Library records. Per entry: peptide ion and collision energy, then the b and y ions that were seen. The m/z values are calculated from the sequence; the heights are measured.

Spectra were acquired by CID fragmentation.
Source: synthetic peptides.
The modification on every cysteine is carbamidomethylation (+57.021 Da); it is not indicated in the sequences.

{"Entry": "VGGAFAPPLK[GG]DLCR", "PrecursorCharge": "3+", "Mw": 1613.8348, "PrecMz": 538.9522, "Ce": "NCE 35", "data": [[556.798, 100, "y(8)^2"], [665.850, 38, "y(10)^2"], [758.390, 34, "y(13)^2"], [592.316, 30, "y(9)^2"], [729.880, 29, "y(12)^2"], [503.261, 16, "b(6)"], [701.369, 10, "y(11)^2"], [563.261, 8, "y(4)"], [285.156, 7, "b(4)"], [432.224, 7, "b(5)"], [526.798, 7, "b(10)^2"], [508.271, 5, "y(7)^2"], [214.119, 4, "b(3)"], [403.203, 4, "y(5)^2"], [335.150, 3, "y(2)"], [448.234, 3, "y(3)"], [1112.588, 3, "y(8)"], [157.097, 2, "b(2)"], [459.745, 2, "y(6)^2"], [584.311, 2, "b(11)^2"], [720.869, 2, "b(13)^2"], [810.451, 2, "b(9)"], [600.314, 1, "b(7)"], [805.398, 1, "y(5)"], [1015.535, 1, "y(7)"]]}

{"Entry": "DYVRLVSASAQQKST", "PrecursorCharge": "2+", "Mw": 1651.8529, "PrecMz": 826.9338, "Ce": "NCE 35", "data": [[767.405, 100, "b(14)^2"], [746.420, 58, "b(6)"], [769.420, 49, "y(14)^2"], [1318.675, 45, "b(12)"], [1190.616, 41, "b(11)"], [904.489, 40, "b(8)"], [749.379, 39, "y(7)"], [1062.558, 30, "b(10)"], [907.448, 21, "y(9)"], [991.521, 20, "b(9)"], [833.452, 10, "b(7)"], [534.267, 7, "b(4)"], [647.351, 7, "b(5)"], [335.193, 6, "y(3)"], [659.841, 6, "b(12)^2"], [662.347, 5, "y(6)"], [463.251, 3, "y(4)"], [687.889, 3, "y(13)^2"], [1006.516, 3, "y(10)"], [1119.600, 3, "y(11)"], [591.310, 2, "y(5)"], [595.812, 2, "b(11)^2"], [638.354, 2, "y(12)^2"], [1275.702, 2, "y(12)"], [1446.770, 2, "b(13)"], [279.098, 1, "b(2)"], [723.889, 1, "b(13)^2"]]}

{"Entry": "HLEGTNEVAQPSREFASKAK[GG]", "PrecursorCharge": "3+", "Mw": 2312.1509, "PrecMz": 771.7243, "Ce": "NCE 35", "data": [[1032.011, 100, "y(18)^2"], [967.490, 37, "y(17)^2"], [1088.553, 27, "y(19)^2"], [618.357, 15, "y(5)"], [251.150, 11, "b(2)"], [991.490, 11, "b(18)^2"], [332.193, 7, "y(2)"], [1027.009, 7, "b(19)^2"], [1234.654, 7, "y(10)"], [717.378, 6, "y(12)^2"], [1079.512, 6, "b(10)"], [681.860, 5, "y(11)^2"], [547.320, 4, "y(4)"], [883.926, 4, "b(16)^2"], [888.455, 4, "y(15)^2"], [938.979, 4, "y(16)^2"], [261.156, 3, "y(1)"], [460.288, 3, "y(3)"], [831.434, 3, "y(14)^2"], [380.193, 2, "b(3)"], [710.352, 2, "b(13)^2"], [781.348, 2, "b(7)"], [848.408, 2, "b(15)^2"], [880.416, 2, "b(8)"], [927.442, 2, "b(17)^2"], [652.305, 1, "b(6)"], [765.425, 1, "y(6)"], [894.468, 1, "y(7)"], [951.453, 1, "b(9)"], [1433.750, 1, "y(12)"]]}

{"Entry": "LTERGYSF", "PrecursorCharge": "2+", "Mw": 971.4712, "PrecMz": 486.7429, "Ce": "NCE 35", "data": [[720.367, 100, "b(6)"], [807.400, 96, "b(7)"], [253.118, 71, "y(2)"], [758.347, 62, "y(6)"], [166.086, 53, "y(1)"], [404.203, 29, "b(7)^2"], [215.139, 19, "b(2)"], [859.394, 13, "y(7)"], [430.201, 10, "y(7)^2"], [500.283, 9, "b(4)"], [629.304, 9, "y(5)"], [416.182, 6, "y(3)"], [473.203, 6, "y(4)"], [557.304, 4, "b(5)"], [250.645, 2, "b(4)^2"], [360.687, 2, "b(6)^2"], [379.677, 2, "y(6)^2"], [344.182, 1, "b(3)"]]}

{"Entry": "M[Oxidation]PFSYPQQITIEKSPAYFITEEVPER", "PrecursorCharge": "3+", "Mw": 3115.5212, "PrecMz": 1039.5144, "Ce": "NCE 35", "data": [[1238.142, 100, "y(21)^2"], [1363.190, 81, "y(23)^2"], [1450.721, 46, "y(12)"], [1451.688, 40, "b(12)"], [1319.674, 32, "y(22)^2"], [859.416, 31, "y(7)"], [1537.753, 26, "y(13)"], [1005.015, 23, "y(17)^2"], [1436.724, 21, "y(24)^2"], [833.911, 19, "b(14)^2"], [972.500, 18, "y(8)"], [1119.568, 18, "y(9)"], [401.214, 13, "y(3)"], [1282.631, 11, "y(10)"], [500.283, 10, "y(4)"], [758.368, 9, "y(6)"], [769.380, 9, "y(13)^2"], [995.429, 9, "b(8)"], [629.325, 8, "y(5)"], [897.949, 8, "y(15)^2"], [954.491, 8, "y(16)^2"], [1322.645, 8, "b(11)"], [392.164, 7, "b(3)"], [642.259, 7, "b(5)"], [1061.557, 7, "y(18)^2"], [1108.513, 7, "b(9)"], [1189.616, 6, "y(20)^2"], [1358.664, 6, "b(23)^2"], [1665.848, 5, "y(14)"], [1666.815, 5, "b(14)"], [560.288, 4, "y(9)^2"], [725.864, 4, "y(12)^2"], [917.956, 4, "b(16)^2"], [999.487, 4, "b(17)^2"], [1129.564, 4, "b(19)^2"], [1209.561, 4, "b(10)"], [1353.668, 4, "y(11)"], [479.196, 3, "b(4)"], [867.371, 3, "b(7)"], [1309.130, 3, "b(22)^2"], [1485.250, 3, "y(25)^2"], [1794.891, 3, "y(15)"], [739.312, 2, "b(6)"], [790.395, 2, "b(13)^2"], [1073.022, 2, "b(18)^2"], [1125.586, 2, "y(19)^2"], [1180.088, 2, "b(20)^2"], [1244.609, 2, "b(21)^2"], [1471.712, 2, "b(25)^2"], [1579.782, 2, "b(13)"]]}

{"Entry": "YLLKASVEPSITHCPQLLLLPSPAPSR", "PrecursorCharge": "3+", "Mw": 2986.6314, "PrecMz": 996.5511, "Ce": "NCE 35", "data": [[711.378, 100, "y(7)"], [1235.660, 73, "y(23)^2"], [1139.137, 71, "b(20)^2"], [1042.570, 60, "y(19)^2"], [1388.826, 50, "y(13)"], [1200.141, 49, "y(22)^2"], [1082.595, 34, "b(19)^2"], [904.514, 29, "b(8)"], [800.414, 28, "b(14)^2"], [824.462, 28, "y(8)"], [1201.683, 28, "b(11)"], [969.511, 25, "b(17)^2"], [937.547, 24, "y(9)"], [1026.053, 18, "b(18)^2"], [1299.707, 17, "y(24)^2"], [1050.631, 16, "y(10)"], [1107.091, 16, "y(20)^2"], [1156.625, 14, "y(21)^2"], [775.471, 12, "b(7)"], [1231.180, 12, "b(22)^2"], [1163.715, 10, "y(11)"], [589.371, 9, "b(5)"], [1356.249, 9, "y(25)^2"], [1548.857, 9, "y(14)"], [1001.567, 8, "b(9)"], [843.461, 7, "y(15)^2"], [1302.730, 7, "b(12)"], [720.398, 6, "b(13)^2"], [893.985, 6, "y(16)^2"], [912.969, 5, "b(16)^2"], [950.527, 5, "y(17)^2"], [1439.789, 5, "b(13)"], [390.239, 4, "b(3)"], [518.334, 4, "b(4)"], [527.294, 4, "y(5)"], [694.917, 4, "y(13)^2"], [774.932, 4, "y(14)^2"], [1599.820, 4, "b(14)"], [614.326, 3, "y(6)"], [676.403, 3, "b(6)"], [1315.225, 3, "b(24)^2"], [359.204, 2, "y(3)"], [848.940, 2, "b(15)^2"], [1088.599, 2, "b(10)"], [1187.664, 2, "b(21)^2"], [1291.773, 2, "y(12)"], [1407.267, 2, "b(26)^2"], [1685.916, 2, "y(15)"], [1786.963, 2, "y(16)"], [582.361, 1, "y(11)^2"], [651.869, 1, "b(12)^2"], [1363.751, 1, "b(25)^2"]]}

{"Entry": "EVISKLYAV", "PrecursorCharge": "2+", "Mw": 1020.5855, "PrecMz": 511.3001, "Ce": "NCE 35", "data": [[680.398, 100, "y(6)"], [793.482, 80, "y(7)"], [397.245, 71, "y(7)^2"], [189.123, 57, "y(2)"], [352.187, 36, "y(3)"], [452.761, 36, "b(8)^2"], [593.366, 31, "y(5)"], [229.118, 23, "b(2)"], [465.271, 23, "y(4)"], [904.514, 23, "b(8)"], [342.202, 15, "b(3)"], [833.477, 13, "b(7)"], [429.234, 7, "b(4)"], [670.413, 5, "b(6)"], [297.186, 3, "y(5)^2"], [417.242, 3, "b(7)^2"], [557.329, 2, "b(5)"]]}